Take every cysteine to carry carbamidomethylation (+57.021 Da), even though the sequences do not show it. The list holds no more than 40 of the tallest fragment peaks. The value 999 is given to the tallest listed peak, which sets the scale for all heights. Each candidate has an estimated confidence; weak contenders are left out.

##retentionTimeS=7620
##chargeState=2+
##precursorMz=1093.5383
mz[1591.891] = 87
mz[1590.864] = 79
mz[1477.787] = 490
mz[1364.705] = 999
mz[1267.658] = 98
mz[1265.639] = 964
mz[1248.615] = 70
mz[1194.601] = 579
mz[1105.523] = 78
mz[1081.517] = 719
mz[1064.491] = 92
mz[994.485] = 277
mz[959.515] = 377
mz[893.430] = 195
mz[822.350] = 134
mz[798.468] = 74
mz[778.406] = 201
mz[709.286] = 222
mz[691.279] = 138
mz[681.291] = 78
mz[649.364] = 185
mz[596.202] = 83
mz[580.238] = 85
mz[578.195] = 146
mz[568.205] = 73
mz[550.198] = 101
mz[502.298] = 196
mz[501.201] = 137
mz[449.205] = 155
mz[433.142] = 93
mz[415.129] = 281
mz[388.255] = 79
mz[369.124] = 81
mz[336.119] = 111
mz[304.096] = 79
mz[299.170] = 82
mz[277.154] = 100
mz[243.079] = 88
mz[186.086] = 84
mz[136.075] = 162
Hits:
#1 EMGDYLIVALSTDEFNQIK [almost certain, 99%]
Elemental formula: C97H152N22O33S | Calculated monoisotopic mass: 2185.0613 Da | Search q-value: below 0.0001 | Neutral mass: 2185.062 Da
Interpreted peaks:
136.075,imm(Y)
243.079,b2-H2O
277.154,internal YL
304.096,internal MGD
336.119,internal GDY
388.255,y3
415.129,b4-H2O
433.142,b4
449.205,internal GDYL
502.298,y4
568.205,a5
578.195,b5-H2O
596.202,b5
649.364,y5
681.291,a6
691.279,b6-H2O
709.286,b6
778.406,y6
893.430,y7
994.485,y8
1064.491,y9-NH3
1081.517,y9
1194.601,y10
1248.615,y11-NH3
1265.639,y11
1364.705,y12
1477.787,y13
1590.864,y14

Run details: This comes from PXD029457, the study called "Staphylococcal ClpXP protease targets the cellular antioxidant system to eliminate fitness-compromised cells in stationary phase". The sample was taken from Staphylococcus aureus. The protease here was trypsin. Data were collected on Orbitrap Fusion Lumos.